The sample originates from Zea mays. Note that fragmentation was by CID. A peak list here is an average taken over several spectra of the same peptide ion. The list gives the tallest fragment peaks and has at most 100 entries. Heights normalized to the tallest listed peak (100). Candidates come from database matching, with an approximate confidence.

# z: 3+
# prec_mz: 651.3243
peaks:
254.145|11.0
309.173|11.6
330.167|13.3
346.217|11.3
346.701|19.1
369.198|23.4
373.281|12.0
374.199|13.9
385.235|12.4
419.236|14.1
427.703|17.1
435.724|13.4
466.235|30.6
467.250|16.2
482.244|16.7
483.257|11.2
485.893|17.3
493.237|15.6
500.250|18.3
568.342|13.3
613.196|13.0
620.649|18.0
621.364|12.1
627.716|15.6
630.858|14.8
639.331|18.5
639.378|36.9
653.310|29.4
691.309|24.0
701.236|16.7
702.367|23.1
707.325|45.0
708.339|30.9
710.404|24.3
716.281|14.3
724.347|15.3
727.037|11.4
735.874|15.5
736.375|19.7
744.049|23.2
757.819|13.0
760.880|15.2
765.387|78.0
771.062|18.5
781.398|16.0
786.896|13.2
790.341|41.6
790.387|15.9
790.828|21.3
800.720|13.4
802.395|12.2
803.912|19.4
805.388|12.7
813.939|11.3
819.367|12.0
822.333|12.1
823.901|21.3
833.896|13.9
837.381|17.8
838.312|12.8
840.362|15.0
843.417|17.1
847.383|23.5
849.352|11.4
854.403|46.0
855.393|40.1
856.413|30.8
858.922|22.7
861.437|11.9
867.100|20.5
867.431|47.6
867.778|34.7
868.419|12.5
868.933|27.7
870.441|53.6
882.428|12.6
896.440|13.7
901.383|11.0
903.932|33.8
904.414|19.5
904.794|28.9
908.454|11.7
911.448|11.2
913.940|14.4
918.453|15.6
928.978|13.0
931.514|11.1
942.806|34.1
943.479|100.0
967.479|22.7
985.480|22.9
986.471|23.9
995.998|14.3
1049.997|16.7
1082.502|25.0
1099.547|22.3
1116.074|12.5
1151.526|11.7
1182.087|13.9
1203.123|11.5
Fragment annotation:
373.28: y(3) +LIK
639.38: y(5) +EH
710.40: y(6) +A
870.44: y(7) +C(cam)
435.72: y(7)++
985.48: y(8) +D
493.24: y(8)++
855.39: y(14)++
707.33: b(6)
854.40: b(7) +F
427.70: b(7)++
967.48: b(8) +I
1082.50: b(9) +D
790.34: b(13)++
621.36: y(5)-H2O
346.70: y(6)-H2O++
903.93: y(15)-NH3++
837.38: b(7)-NH3
708.34: b(6) iso1
986.47: y(8) iso1
Proposed sequence: KNTFTDFIDC(cam)AEHLIK
Estimated confidence: almost certain, 99%
Alternatives: none in contention
Molecular formula: C87H134N22O27S
Backbone bonds with an ion: 8 of 15
Residues the ladder does not order: K1-N2, T3-D6, E12-H13, L14-K16